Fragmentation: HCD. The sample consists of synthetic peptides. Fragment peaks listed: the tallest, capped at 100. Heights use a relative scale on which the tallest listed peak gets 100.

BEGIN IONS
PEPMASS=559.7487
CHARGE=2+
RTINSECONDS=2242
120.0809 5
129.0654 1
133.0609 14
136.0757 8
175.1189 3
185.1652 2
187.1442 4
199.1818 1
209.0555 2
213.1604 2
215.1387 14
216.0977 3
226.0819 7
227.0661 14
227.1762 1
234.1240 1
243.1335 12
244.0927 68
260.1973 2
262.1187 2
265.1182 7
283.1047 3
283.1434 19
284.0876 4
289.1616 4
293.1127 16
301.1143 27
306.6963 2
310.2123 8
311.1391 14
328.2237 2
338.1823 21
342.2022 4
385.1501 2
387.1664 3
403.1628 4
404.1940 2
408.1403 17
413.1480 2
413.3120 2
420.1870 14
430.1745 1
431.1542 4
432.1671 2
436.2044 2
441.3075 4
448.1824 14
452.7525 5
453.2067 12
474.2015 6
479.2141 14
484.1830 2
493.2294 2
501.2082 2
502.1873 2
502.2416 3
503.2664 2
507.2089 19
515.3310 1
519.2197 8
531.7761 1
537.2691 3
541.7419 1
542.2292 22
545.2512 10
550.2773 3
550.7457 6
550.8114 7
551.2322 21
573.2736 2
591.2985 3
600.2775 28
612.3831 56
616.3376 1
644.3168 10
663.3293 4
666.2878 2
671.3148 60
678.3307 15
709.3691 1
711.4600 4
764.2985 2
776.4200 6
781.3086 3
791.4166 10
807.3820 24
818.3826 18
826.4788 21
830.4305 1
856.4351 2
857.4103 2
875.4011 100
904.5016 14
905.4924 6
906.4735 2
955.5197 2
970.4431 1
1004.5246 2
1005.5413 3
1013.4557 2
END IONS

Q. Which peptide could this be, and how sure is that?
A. {"DQGFAFDYR": 0.99}

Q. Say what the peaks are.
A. 120.0809 is imm(F) | 136.0757 is imm(Y) | 175.1189 is y1 | 216.0977 is a2 | 226.0819 is b2-H2O | 227.0661 is b2-NH3 | 244.0927 is b2 | 283.1047 is b3-H2O | 284.0876 is b3-NH3 | 301.1143 is b3 | 338.1823 is y2 | 404.1940 is QGFA internal | 420.1870 is a4 | 430.1745 is b4-H2O | 431.1542 is b4-NH3 | 448.1824 is b4 | 453.2067 is y3 | 493.2294 is y8-H2O^2+ | 501.2082 is b5-H2O | 519.2197 is b5 | 550.7457 is prec-H2O^2+ | 551.2322 is prec-NH3^2+ | 600.2775 is y4 | 666.2878 is b6 | 671.3148 is y5 | 781.3086 is b7 | 818.3826 is y6 | 875.4011 is y7

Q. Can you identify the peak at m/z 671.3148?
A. m/z 671.3148 is assigned as y5, that is, the last 5 residues (AFDYR), charge 1+.

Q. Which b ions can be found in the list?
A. b2, b3, b4, b5, b6 and b7.

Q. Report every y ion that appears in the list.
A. y1, y2, y3, y4, y5, y6 and y7.

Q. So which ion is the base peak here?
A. m/z 875.4011 is due to y7, that is, the last 7 residues (GFAFDYR), charge 1+.